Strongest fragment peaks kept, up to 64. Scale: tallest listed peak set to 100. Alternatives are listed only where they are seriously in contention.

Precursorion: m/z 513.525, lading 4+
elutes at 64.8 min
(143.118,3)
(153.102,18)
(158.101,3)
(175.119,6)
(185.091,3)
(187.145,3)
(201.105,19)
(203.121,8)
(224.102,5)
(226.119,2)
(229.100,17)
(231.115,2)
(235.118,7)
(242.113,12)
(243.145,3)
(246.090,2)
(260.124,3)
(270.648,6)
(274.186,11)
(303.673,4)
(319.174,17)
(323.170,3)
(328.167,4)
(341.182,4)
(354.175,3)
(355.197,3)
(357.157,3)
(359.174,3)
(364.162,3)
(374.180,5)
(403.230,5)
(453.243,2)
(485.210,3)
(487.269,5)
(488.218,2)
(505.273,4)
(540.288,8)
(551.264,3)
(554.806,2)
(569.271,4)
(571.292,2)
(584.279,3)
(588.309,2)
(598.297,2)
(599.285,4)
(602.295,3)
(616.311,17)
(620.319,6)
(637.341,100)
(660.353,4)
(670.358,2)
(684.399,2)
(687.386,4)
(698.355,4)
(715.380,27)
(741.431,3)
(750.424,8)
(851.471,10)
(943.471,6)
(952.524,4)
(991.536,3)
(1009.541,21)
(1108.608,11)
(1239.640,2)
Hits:
1. KNMIEVPMVGTTIPHEVR: 0.99
Modified residues: none | Molecular formula: C89H151N25O26S2 | Monoisotopic mass: 2050.0704 Da | Bond coverage: 15 of 17 | From protein: Small ribosomal subunit protein uS5 (rpsE, P59125) | Taxon: Streptococcus mutans | Residues the ladder does not order: K1-N2, M3-I4
Peak assignments: 175.12 y(1) | 201.11 PM-CO internal | 203.12 MV-CO internal | 226.12 b(2)-NH3 | 229.10 PM internal | 231.12 MV internal | 235.12 PH internal | 242.11 GTT-H2O internal | 243.15 b(2) | 246.09 NM internal | 260.12 GTT internal | 270.65 y(4) 2+ | 274.19 y(2) | 319.17 y(5) 2+ | 328.17 VPM internal | 357.16 b(3)-NH3 | 359.17 NMI internal | 364.16 PHE internal | 403.23 y(3) | 487.27 b(4) | 488.22 NMIE internal | 505.27 y(9) 2+ | 540.29 y(4) | 554.81 y(10) 2+ | 598.30 b(5)-H2O | 599.29 b(5)-NH3 | 616.31 b(5) | 637.34 y(5) | 687.39 a(6) | 698.36 b(6)-NH3 | 715.38 b(6) | 750.42 y(6) | 851.47 y(7) | 943.47 b(8) | 952.52 y(8) | 991.54 y(9)-H2O | 1009.54 y(9) | 1108.61 y(10) | 1239.64 y(11)

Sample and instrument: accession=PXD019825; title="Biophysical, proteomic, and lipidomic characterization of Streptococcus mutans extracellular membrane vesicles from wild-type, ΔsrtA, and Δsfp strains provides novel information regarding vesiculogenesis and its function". The analysed material came from Streptococcus mutans serotype C. Sample details: material: cytoplasmic membrane; medium: Terleckyj defined medium; genotype: wild type. The protein sample was treated with trypsin for digestion. The spectra were recorded on Q Exactive HF.